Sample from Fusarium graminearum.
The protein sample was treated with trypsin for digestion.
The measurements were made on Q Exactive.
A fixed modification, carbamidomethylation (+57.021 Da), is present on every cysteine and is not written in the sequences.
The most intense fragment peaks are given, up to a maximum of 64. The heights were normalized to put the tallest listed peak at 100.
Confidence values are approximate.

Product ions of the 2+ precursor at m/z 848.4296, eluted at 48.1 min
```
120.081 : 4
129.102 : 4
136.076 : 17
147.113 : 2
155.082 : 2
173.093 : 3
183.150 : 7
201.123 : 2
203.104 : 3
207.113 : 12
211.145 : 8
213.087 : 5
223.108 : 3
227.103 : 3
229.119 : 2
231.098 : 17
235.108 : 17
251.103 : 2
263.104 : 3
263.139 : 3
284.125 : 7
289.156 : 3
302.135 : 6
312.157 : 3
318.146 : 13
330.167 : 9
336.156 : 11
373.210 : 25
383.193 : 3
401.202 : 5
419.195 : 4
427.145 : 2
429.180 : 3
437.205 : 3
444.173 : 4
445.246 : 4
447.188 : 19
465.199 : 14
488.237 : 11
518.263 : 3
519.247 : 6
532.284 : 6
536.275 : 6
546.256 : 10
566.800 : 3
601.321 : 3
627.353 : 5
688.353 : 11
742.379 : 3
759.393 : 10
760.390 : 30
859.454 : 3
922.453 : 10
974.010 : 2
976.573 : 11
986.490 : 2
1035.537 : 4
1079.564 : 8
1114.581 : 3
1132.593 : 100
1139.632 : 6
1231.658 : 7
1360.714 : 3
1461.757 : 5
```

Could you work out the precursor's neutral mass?
1694.845 Da. Working: subtract the proton mass 1.00728 from the m/z, then multiply by 2.

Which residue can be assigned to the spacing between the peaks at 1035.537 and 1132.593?
Difference 97.056, in line with proline (P) (residue mass 97.053).

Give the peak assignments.
y1 +K 147.113
y3 +PE 373.210
y4 +D 488.237
y5 +I 601.321
y6 +S 688.353
y7 +A 759.393
y8 +Y 922.453
y9 +L 1035.537
y10 +P 1132.593
y10 2+ 566.800
y11 +V 1231.658
y12 +E 1360.714
y13 +T 1461.757
b2 +YA 235.108
b3 +T 336.156
b4 +E 465.199
y1-H2O 129.102
y10-H2O 1114.581
b3-H2O 318.146
b4-H2O 447.188
b5-H2O 546.256
a2 207.113
a4 437.205
int(AT-H2O) 155.082
int(AT) 173.093
int(PL-CO) 183.150
int(SI) 201.123
int(TE-CO) 203.104
int(PL) 211.145
int(DP) 213.087
int(PE) 227.103
int(EV) 229.119
int(TE) 231.098
int(ATE-H2O) 284.125
int(ATE) 302.135
int(TEV-H2O) 312.157
int(TEV) 330.167
int(ATEV) 401.202
int(PLYA) 445.246
Imm-Y 136.076

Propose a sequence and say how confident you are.
YATEVPLYASIDPEK
Confidence: 99%

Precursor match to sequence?
We calculate m/z 848.4274, so the error is +2.6 ppm.

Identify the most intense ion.
The ion observed at m/z 1132.593 is y10. It represents the last 10 residues (PLYASIDPEK), charge 1+.

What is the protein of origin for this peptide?
CORD and CS domain-containing protein (FUG_LOCUS257655, A0A2H3GCF7, Gibberella zeae), residues 258 to 272.